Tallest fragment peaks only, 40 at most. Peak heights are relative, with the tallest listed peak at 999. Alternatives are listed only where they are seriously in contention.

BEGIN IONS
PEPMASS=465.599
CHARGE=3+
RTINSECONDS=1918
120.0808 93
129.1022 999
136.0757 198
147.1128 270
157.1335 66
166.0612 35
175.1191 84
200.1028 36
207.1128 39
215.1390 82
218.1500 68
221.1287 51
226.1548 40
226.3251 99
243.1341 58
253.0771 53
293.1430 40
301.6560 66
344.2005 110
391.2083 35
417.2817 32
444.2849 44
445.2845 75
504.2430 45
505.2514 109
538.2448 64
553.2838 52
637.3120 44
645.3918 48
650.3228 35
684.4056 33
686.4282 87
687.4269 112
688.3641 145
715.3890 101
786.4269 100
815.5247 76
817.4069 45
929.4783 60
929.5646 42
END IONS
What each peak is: 120.08 imm F, 129.10 y(1)-18, 147.11 y(1), 391.21 b(3), 538.24 b(4), 637.31 b(5), 645.39 y(6)
Suggested sequence: RFSM(+15.99)VIDKGVVK [90%]
Mods: oxidation on M4; Elemental formula: C62H107N17O17S; Matched intensity: 40%; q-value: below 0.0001; Protein match: Peroxiredoxin-5, mitochondrial (Prdx5, Q9R063); Protein positions: 179-190; Protein's organism: Rattus norvegicus; Measured neutral mass: 1393.775 Da

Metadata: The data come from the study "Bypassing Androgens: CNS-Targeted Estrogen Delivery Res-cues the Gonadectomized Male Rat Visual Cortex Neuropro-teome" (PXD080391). The sample was obtained from Rattus norvegicus. Experimental condition: strain: Brown Norway; material: visual cortex; treatment: orchiectomy. Proteolysis was carried out with trypsin. The experiment used Orbitrap Exploris 480 as its mass spectrometer.